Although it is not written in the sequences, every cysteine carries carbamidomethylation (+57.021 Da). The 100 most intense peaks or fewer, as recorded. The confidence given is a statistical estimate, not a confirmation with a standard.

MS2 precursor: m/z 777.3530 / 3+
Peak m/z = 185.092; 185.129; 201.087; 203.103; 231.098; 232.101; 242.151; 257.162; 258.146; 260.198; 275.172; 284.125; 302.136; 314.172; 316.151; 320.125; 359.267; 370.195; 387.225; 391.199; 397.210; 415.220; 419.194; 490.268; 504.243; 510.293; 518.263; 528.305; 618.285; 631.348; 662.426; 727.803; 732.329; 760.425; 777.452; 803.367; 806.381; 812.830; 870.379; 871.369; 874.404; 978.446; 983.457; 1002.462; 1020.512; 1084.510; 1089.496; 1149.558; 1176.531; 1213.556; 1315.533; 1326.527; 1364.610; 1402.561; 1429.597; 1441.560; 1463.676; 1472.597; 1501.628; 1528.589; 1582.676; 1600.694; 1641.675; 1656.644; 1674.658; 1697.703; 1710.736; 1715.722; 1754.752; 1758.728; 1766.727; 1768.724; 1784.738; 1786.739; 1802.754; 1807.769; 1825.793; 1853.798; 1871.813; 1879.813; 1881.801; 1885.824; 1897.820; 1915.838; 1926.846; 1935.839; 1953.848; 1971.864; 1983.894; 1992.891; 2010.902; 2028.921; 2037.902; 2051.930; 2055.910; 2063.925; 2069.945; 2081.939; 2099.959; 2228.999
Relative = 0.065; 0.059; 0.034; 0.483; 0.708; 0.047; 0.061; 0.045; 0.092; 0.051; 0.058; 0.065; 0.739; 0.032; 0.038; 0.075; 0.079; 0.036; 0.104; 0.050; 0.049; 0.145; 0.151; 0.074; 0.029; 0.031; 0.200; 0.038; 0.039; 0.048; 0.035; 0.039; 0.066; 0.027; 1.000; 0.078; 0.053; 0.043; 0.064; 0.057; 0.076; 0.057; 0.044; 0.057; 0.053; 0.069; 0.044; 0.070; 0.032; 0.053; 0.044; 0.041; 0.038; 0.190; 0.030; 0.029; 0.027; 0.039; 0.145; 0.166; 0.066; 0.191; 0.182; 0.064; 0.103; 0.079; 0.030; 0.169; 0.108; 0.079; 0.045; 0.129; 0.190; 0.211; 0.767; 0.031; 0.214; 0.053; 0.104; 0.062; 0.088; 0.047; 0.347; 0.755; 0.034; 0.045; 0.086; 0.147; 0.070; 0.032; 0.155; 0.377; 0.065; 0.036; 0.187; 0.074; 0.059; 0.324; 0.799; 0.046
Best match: not identified

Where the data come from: Taxon: Saccharomyces cerevisiae. Conditions of this sample: material: affinity pull-down eluate. Digest: trypsin. The spectra were recorded on Orbitrap Fusion Lumos. Fragment peaks have been charge-reduced to 1+ wherever their charge could be determined.